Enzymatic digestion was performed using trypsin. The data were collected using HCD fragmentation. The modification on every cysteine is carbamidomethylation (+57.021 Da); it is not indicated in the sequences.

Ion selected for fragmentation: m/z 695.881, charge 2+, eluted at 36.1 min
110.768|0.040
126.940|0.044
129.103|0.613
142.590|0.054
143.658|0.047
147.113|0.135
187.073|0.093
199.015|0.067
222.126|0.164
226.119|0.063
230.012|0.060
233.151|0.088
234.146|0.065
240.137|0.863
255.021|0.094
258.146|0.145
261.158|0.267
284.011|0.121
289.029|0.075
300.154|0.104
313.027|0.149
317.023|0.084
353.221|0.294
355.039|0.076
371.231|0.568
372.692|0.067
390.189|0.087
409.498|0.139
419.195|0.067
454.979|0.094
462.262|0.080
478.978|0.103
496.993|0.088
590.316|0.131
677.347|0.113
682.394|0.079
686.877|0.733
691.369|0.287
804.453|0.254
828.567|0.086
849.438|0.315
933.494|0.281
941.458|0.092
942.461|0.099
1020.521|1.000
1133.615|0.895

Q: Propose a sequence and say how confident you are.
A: (ac)-SKISELTTEVNK
Confidence in the match: near certain
Other contenders: -

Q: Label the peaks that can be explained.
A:
1020.521 y9
1133.615 y10
240.137 b2-H2O
686.877 precursor-H2O++
129.103 y1-H2O
371.231 b3
353.221 b3-H2O
691.369 y6
933.494 y8
261.158 y2
804.453 y7
258.146 b2
147.113 y1
590.316 y5

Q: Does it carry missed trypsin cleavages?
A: Missed sites: 1, after K2.